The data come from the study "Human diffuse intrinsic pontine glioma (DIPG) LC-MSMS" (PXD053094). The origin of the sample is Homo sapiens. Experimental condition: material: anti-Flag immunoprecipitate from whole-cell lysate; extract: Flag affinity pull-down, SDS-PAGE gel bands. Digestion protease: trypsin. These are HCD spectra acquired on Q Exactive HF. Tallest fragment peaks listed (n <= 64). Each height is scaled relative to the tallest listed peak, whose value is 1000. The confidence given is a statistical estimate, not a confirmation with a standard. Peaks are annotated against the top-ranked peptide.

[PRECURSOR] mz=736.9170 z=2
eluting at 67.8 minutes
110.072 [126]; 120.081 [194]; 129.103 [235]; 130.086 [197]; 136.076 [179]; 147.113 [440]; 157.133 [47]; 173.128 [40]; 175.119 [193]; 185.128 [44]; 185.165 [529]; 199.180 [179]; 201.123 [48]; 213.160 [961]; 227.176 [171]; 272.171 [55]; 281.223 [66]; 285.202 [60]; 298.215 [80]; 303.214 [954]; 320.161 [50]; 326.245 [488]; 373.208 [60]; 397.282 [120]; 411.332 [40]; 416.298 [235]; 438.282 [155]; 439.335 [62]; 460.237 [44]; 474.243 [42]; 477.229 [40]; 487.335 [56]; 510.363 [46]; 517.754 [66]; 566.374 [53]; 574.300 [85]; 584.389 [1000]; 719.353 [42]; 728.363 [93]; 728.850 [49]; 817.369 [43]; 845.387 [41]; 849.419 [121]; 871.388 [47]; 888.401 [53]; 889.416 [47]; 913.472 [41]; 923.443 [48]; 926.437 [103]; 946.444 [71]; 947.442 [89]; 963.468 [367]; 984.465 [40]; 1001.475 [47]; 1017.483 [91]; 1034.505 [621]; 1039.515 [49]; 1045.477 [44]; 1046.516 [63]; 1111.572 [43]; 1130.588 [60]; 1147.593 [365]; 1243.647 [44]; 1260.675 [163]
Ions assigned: {"147.11": "y1", "303.21": "y2", "416.30": "y3", "487.34": "y4", "584.39": "y5", "849.42": "y7", "963.47": "y8", "1034.51": "y9", "517.75": "y9 2+", "1147.59": "y10", "574.30": "y10 2+", "1260.68": "y11", "213.16": "b2", "326.25": "b3", "510.36": "b5", "129.10": "y1-H2O", "130.09": "y1-NH3", "285.20": "y2-H2O", "946.44": "y8-NH3", "1017.48": "y9-NH3", "1243.65": "y11-NH3", "1039.52": "b10-H2O", "185.17": "a2", "157.13": "internal LA-CO", "185.13": "internal LA", "199.18": "internal IL-CO", "227.18": "internal IL", "298.22": "internal ILA", "397.28": "internal VILA", "438.28": "internal PALR"}
Call: LVILANNC[Trioxidation]PALRK (85%)
Monoisotopic mass: 1471.8181 Da; Matched intensity: 78%; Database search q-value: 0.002; From protein: Large ribosomal subunit protein eL30 (RPL30, P62888); Organism: Homo sapiens; Order not fixed by the main ion series: L1-V2, N7-C8